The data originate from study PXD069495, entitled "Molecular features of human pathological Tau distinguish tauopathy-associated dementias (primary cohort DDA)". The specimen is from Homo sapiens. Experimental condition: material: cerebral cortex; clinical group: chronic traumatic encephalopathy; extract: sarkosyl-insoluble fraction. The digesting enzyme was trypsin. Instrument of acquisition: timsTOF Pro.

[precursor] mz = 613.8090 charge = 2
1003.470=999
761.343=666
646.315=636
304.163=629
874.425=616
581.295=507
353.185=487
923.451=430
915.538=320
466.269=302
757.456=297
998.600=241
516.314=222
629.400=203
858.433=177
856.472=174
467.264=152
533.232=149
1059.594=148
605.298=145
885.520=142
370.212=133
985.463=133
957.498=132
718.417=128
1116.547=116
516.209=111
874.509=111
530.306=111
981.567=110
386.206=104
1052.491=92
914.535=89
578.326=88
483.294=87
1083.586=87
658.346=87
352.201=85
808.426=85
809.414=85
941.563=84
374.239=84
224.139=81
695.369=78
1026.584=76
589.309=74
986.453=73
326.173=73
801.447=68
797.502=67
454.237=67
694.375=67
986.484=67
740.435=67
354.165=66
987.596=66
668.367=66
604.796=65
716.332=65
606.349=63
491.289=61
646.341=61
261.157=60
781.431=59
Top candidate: not identified
Precursor neutral mass: 1225.603 Da